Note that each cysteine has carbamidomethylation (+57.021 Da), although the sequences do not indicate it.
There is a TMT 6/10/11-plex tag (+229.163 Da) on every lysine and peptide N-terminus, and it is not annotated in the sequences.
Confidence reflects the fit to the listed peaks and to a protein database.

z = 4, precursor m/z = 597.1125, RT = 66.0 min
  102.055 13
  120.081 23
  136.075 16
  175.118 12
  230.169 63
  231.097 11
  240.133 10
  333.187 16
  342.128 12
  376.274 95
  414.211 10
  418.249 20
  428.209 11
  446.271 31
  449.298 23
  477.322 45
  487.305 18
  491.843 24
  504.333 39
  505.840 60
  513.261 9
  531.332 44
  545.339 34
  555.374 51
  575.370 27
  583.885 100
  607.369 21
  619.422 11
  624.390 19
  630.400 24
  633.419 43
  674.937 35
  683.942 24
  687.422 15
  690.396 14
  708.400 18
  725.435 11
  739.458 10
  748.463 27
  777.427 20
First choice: GKPVGLVGVTELSDAQK (firm)
Molecular formula: C98[13C]12H188N23[15N]3O31 | Theoretical neutral mass: 2384.4247 Da | Precursor mass error: -1.6 ppm | Bond coverage: 12 of 16 | Species: Mus musculus | Measured neutral mass: 2384.421 Da
Ion assignments: 376.274 (y1), 504.333 (y2), 575.370 (y3), 690.396 (y4), 777.427 (y5), 449.298 (b5++), 505.840 (b6++), 555.374 (b7++), 583.885 (b8++), 633.419 (b9++), 683.942 (b10++), 748.463 (b11++), 487.305 (y2-NH3), 674.937 (b10-H2O++), 739.458 (b11-H2O++), 231.097 (int. TE), 102.055 (E immonium), 230.169 (cleaved tag)

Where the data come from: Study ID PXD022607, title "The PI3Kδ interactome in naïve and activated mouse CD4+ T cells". Species of origin: Mus musculus. Sample conditions: material: CD4+ T cell blasts; extract: streptavidin affinity purification; mixed: p110δ-AviTag vs control pull-down, unstimulated vs TCR-stimulated. Protein digestion was performed with trypsin. Spectra from Q Exactive Plus, fragmentation method HCD.